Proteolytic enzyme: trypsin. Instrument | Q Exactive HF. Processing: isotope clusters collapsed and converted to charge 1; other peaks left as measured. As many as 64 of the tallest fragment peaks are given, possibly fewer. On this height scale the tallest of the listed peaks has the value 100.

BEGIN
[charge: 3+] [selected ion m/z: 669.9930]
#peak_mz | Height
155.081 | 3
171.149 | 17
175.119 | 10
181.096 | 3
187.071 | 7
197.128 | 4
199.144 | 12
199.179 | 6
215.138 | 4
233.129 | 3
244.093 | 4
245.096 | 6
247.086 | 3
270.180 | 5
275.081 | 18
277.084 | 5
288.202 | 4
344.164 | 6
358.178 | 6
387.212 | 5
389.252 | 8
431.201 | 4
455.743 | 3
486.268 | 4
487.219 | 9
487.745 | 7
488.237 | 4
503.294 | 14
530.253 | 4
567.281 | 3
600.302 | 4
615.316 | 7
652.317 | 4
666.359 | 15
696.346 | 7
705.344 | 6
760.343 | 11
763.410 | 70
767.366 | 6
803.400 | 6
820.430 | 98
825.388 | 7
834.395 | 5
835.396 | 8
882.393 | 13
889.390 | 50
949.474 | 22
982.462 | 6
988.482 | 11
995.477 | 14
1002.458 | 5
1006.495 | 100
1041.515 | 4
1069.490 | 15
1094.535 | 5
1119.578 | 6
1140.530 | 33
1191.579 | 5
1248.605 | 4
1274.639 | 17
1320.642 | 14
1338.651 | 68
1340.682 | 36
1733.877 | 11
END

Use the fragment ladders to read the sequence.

A neutral mass of 2006.957 Da follows from the precursor at m/z 669.9930 with charge 3+.

y series from the C-terminal end, starting value H2O + H+ (19.018):
y1 175.119: +156.101 = R
y2 288.202: +113.083 = L/I
y3 389.252: +101.050 = T
y4 503.294: +114.042 = N
y5 666.359: +163.065 = Y
y6 763.410: +97.051 = P
y7 820.430: +57.020 = G
y8 949.474: +129.044 = E
y9 1006.495: +57.021 = G
y10 1119.578: +113.083 = L/I
y? 1733.877: +614.299 = a gap of unknown composition
Between the last y ion and the whole peptide (MH+): 274.09 = a gap consistent with C(+57.02) + N

Here is the b series, read from the N-terminus and starting from a proton (1.007):
b2 275.081: +274.074 = a gap consistent with C(+57.02) + N
b? 760.343: +485.262 = a gap of unknown composition
b? 889.390: +129.047 = E

These singly charged ions give only part of the sequence: [274.074][485.262]ELGEGPYNTLR. L stands for leucine or isoleucine, which have the same mass.

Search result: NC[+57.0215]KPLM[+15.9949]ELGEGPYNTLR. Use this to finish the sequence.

Gap 274.074 -> NC[+57.0215] (274.074)
Gap 485.262 -> KPLM[+15.9949] (485.267)
Total: 2006.955 Da calculated, 2006.957 Da from the precursor.

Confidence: 99%
Peaks accounted for:
155.081  int GP
175.119  y1+
187.071  int GE
197.128  int TL-H2O
215.138  int TL
244.093  int GEG
247.086  a2+
275.081  b2+
277.084  int M[+15.9949]E
288.202  y2+
358.178  int PLM[+15.9949]
389.252  y3+
486.268  y4-NH3+
487.219  int PLM[+15.9949]E
503.294  y4+
530.253  b9++
600.302  int PLM[+15.9949]EL
666.359  y5+
696.346  b6-CH4SO+
760.343  b6+
763.410  y6+
803.400  y14++
820.430  y7+
825.388  b7-CH4SO+
889.390  b7+
949.474  y8+
988.482  y9-H2O+
1006.495  y9+
1119.578  y10+
1733.877  y15+